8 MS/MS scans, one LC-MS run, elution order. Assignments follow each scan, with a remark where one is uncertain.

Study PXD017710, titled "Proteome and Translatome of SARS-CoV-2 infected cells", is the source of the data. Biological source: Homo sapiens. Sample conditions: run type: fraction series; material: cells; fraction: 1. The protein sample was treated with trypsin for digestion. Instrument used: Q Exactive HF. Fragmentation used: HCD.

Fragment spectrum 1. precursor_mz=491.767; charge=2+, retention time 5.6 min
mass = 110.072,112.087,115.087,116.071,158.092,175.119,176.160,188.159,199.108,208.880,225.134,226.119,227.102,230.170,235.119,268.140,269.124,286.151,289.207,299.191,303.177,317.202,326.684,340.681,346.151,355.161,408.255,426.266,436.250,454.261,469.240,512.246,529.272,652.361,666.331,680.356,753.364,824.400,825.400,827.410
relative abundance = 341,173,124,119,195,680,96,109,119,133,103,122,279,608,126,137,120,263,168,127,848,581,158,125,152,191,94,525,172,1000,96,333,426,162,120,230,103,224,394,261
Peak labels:
m/z 175.119: y1
m/z 529.272: y5
m/z 666.331: y6
m/z 317.202: b1
m/z 454.261: b2
m/z 158.092: y1-NH3
m/z 512.246: y5-NH3
m/z 436.250: b2-H2O
m/z 289.207: a1
m/z 426.266: a2
m/z 235.119: int(HP)
m/z 355.161: int(PGEA)
m/z 110.072: imm(H)
m/z 112.087: imm(R-NH3)
m/z 230.170: intact tag
Likeliest peptide: (tmt)-SHPGEAR
ID confidence: 0.15
Alternatives: (tmt)-SHPEGAR, 0.05
These differ by one swap of neighbours.

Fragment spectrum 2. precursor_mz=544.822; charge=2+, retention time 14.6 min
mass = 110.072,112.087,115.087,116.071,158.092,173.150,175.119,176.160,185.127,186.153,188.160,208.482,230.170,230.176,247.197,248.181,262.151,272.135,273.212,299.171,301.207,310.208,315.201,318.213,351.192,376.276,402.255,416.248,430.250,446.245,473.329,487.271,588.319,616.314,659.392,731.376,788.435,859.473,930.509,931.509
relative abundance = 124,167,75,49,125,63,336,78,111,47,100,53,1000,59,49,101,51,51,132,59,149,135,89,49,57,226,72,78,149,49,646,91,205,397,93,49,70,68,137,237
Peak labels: none
Likeliest peptide: no peptide assigned

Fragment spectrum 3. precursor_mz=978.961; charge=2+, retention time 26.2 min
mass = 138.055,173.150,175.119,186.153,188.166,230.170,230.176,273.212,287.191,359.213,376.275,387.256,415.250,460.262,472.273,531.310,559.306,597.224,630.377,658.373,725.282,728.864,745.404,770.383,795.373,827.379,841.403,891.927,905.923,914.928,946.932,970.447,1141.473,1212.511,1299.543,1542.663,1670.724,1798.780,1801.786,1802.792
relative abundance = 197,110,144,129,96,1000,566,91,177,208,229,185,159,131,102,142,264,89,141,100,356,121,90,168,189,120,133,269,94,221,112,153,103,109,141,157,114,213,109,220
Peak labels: none
Likeliest peptide: no peptide assigned

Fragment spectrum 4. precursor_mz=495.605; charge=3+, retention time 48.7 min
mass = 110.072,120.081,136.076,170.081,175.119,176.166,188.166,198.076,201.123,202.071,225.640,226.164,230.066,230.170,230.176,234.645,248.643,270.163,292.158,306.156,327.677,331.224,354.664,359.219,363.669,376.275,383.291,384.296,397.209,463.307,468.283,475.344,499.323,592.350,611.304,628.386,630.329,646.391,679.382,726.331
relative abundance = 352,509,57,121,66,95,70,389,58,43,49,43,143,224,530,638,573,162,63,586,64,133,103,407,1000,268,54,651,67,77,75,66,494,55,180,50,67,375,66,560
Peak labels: none
Likeliest peptide: no reliable match

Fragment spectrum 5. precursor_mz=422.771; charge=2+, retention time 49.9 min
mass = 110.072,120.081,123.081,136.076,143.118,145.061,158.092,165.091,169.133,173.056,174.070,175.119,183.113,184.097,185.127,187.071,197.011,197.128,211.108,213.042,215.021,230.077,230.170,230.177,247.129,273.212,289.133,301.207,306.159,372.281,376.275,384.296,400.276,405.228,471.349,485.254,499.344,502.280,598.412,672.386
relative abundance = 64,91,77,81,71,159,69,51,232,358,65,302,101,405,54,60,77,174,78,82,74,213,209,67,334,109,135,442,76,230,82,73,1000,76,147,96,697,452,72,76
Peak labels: none
Likeliest peptide: not identified

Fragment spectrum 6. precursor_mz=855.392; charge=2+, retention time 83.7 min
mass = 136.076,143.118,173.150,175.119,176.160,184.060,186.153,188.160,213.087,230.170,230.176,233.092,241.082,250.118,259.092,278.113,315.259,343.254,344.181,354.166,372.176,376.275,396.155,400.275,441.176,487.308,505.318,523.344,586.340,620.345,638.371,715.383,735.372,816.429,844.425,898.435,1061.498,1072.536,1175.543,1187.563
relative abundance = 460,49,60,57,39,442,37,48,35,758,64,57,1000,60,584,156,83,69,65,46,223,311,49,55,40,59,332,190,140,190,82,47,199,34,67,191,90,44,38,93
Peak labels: none
Likeliest peptide: no confident match
Part of the spectrum fits: (tmt)-IGADEEIDDFK(tmt) [z=2] - y1 376.275, b2 400.275, y2 523.344, b4 586.340, y3 638.371, b5 715.383, b6 844.425, b8 1072.536, b9 1187.563

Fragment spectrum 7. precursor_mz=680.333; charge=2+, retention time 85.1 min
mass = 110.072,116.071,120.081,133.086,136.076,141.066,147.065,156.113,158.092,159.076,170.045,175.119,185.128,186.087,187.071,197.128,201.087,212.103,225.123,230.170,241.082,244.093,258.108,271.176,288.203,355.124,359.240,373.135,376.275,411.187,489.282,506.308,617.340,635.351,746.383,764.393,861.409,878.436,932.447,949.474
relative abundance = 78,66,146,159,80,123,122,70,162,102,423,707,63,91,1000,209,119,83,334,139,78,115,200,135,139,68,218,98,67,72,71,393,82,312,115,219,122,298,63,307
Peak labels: none
Likeliest peptide: unidentified

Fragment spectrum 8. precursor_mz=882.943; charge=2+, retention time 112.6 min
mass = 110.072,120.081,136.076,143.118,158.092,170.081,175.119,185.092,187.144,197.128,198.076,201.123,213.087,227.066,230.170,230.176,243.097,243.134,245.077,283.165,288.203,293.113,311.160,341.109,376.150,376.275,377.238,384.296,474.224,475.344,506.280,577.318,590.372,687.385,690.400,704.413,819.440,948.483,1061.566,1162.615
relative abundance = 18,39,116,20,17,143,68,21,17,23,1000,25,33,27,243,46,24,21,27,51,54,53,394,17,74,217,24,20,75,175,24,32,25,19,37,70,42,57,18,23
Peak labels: none
Likeliest peptide: none found